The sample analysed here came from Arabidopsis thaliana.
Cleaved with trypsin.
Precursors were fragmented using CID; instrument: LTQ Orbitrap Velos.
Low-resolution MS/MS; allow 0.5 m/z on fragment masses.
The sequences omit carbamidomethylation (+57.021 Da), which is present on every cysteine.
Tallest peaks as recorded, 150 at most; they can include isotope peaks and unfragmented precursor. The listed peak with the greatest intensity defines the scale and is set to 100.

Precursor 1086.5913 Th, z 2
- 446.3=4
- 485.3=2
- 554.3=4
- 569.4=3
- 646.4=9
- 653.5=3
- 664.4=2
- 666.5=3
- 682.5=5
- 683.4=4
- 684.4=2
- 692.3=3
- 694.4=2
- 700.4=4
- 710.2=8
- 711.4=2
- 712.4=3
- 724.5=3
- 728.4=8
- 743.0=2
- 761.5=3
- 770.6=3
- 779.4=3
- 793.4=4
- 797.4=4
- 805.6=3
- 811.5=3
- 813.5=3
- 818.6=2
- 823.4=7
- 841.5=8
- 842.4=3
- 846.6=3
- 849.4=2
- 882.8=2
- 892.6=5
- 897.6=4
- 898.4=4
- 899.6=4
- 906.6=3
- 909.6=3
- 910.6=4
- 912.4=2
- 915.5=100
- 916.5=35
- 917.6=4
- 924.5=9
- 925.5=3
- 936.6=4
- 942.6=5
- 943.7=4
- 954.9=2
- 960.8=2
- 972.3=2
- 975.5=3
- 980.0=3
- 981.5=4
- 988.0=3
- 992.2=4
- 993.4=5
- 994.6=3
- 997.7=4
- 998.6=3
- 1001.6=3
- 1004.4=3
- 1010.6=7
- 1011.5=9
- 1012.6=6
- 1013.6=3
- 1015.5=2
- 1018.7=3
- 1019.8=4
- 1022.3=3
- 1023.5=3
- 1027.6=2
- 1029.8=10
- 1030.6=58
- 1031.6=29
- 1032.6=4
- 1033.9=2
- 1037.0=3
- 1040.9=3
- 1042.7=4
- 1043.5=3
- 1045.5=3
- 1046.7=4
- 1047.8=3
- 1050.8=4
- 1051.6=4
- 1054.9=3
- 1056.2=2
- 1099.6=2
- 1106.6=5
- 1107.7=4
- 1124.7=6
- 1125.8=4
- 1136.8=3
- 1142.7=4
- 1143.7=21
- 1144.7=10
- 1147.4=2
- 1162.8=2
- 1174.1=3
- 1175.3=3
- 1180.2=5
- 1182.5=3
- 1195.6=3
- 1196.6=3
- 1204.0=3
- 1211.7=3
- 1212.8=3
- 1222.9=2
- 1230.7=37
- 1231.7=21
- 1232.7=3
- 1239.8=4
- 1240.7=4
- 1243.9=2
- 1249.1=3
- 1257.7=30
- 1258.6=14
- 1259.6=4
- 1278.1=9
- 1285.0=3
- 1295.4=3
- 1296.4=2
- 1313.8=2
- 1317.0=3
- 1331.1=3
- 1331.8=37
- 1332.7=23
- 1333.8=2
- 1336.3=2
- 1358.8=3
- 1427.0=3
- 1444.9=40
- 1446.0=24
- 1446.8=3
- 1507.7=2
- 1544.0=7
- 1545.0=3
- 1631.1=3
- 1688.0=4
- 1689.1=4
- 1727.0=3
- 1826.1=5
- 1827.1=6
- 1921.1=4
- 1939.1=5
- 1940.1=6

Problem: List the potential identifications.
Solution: LEELGSVLTSLDPGDSIVISK [99%]

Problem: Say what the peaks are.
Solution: y9 = 915.5; y10 = 1030.6; y14 = 1444.9; y13 = 1331.8; y12 = 1230.7; y9 M+1 = 916.5; b12 = 1257.7; y10 M+1 = 1031.6; y14 M+1 = 1446.0; y13 M+1 = 1332.7; y11 = 1143.7; y12 M+1 = 1231.7; b12 M+1 = 1258.6; y11 M+1 = 1144.7; b9-H2O = 924.5; b10-H2O = 1011.5; y6 = 646.4; b8 = 841.5; b7 = 728.4; b8-H2O = 823.4; y15 = 1544.0; b11-H2O = 1124.7; b19 M+1 = 1940.1; b9 = 942.6; b19 = 1939.1; y17 M+1 = 1689.1; y17 = 1688.0; b11 = 1142.7; b19-H2O = 1921.1; y9-H2O = 897.6; y4 = 446.3; a7 = 700.4; b11-H2O M+1 = 1125.8; b9-H2O M+1 = 925.5; y15 M+1 = 1545.0; y12-H2O = 1212.8; b8 M+1 = 842.4; a8 = 813.5; y7 = 761.5; b17 = 1727.0; y8 = 818.6; b4 = 485.3